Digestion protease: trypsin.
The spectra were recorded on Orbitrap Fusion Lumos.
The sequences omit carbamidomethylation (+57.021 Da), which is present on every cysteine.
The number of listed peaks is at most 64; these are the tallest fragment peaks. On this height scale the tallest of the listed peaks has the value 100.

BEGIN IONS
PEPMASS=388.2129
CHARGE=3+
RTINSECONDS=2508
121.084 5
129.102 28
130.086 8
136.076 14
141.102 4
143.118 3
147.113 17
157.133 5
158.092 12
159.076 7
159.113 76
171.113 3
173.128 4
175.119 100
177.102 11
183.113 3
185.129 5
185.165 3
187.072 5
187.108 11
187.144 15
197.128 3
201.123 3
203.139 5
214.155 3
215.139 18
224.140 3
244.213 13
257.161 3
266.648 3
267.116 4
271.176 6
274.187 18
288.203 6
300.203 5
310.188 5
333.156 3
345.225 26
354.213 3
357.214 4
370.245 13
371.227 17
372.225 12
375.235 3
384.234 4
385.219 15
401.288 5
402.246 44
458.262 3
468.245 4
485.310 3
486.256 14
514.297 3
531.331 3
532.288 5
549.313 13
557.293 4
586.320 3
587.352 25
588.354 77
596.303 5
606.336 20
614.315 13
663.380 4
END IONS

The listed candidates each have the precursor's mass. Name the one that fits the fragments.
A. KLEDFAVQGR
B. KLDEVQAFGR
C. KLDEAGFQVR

(C)
How many b and y ions match? 3 for A, 3 for B and 9 for C.

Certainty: very strong, 99%
Interpreted peaks: 158.092 = y1-NH3, 175.119 = y1, 257.161 = y2-NH3, 266.648 = y4-NH3 2+, 274.187 = y2, 333.156 = int GFQ, 357.214 = b3, 384.234 = y3-H2O, 385.219 = y3-NH3, 402.246 = y3, 458.262 = a4, 468.245 = b4-H2O, 486.256 = b4, 532.288 = y4-NH3, 549.313 = y4, 557.293 = b5, 586.320 = a6, 596.303 = b6-H2O, 606.336 = y5, 614.315 = b6